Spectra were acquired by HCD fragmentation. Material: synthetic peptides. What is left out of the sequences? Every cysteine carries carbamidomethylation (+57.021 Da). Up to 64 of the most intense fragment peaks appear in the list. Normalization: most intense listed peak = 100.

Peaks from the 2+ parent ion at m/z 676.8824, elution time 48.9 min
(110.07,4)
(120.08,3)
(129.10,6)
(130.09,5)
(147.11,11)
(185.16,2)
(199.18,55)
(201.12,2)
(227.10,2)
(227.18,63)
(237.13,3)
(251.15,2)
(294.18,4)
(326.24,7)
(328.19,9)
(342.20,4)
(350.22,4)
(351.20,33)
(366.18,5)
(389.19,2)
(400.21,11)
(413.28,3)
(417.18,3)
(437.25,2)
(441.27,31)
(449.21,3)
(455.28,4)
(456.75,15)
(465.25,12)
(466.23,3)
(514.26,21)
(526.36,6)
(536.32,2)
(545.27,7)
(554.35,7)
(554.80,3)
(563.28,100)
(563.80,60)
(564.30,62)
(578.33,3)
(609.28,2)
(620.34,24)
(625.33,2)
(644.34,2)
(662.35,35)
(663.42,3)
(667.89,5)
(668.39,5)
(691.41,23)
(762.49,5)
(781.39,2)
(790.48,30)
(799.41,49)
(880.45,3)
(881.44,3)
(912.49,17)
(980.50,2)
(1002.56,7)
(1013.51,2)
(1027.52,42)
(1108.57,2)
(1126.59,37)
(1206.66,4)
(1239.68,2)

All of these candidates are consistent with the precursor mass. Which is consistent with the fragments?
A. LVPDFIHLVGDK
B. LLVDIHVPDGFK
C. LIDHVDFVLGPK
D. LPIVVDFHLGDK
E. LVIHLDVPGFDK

Option B. Match counts for b and y ions: 5 for A, 24 for B, 9 for C, 4 for D and 13 for E.

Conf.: 99%
Peak annotations: 147.11 y1; 294.18 y2; 351.20 y3; 466.23 y4; 563.28 y5; 662.35 y6; 799.41 y7; 400.21 y7^2+; 912.49 y8; 456.75 y8^2+; 1027.52 y9; 514.26 y9^2+; 1126.59 y10; 563.80 y10^2+; 1239.68 y11; 620.34 y11^2+; 227.18 b2; 326.24 b3; 441.27 b4; 554.35 b5; 691.41 b6; 790.48 b7; 1002.56 b9; 1206.66 b11; 129.10 y1-H2O; 130.09 y1-NH3; 545.27 y5-H2O; 644.34 y6-H2O; 1108.57 y10-H2O; 554.80 y10-H2O^2+; 199.18 a2; 413.28 a4; 526.36 a5; 663.42 a6; 762.49 a7; 237.13 int. HV; 251.15 int. IH; 328.19 int. LVD; 350.22 int. IHV; 366.18 int. DIH; 417.18 int. PDGF; 449.21 int. HVPD; 465.25 int. VDIH; 110.07 imm H; 120.08 imm F; 564.30 y10^2+ 13C